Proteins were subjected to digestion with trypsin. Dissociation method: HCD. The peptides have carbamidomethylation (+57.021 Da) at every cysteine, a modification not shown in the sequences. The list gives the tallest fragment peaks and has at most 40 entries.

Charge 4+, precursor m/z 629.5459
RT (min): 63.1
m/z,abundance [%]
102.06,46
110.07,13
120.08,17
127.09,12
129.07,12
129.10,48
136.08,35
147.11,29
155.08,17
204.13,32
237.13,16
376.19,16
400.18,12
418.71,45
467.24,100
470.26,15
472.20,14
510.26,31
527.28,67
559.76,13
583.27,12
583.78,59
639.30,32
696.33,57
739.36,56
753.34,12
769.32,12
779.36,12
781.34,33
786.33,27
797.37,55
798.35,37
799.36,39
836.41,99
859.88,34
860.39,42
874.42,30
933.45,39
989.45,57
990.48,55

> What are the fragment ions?
147.11 y(1); 470.26 y(4); 527.28 y(5); 739.36 y(7); 836.41 y(8); 418.71 y(8) 2+; 933.45 y(9); 467.24 y(9) 2+; 990.48 y(10); 859.88 y(17) 2+; 237.13 b(2); 510.26 b(5); 639.30 b(6); 696.33 b(7); 797.37 b(8); 129.10 y(1)-H2O; 779.36 b(8)-H2O; 127.09 int. PG-CO; 155.08 int. PG; 472.20 int. PGTTD; 102.06 E immonium; 110.07 H immonium; 860.39 y(17) 2+ isotope

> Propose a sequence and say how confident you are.
HVTTAEGTPGTTDQEGPPPDGPPEK
How sure: very strong, 99%
Other contenders: none found

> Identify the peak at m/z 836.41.
m/z: 836.41 | Ion: y(8) | Description: the last 8 residues (PPDGPPEK), charge 1+

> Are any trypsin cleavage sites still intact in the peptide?
None present.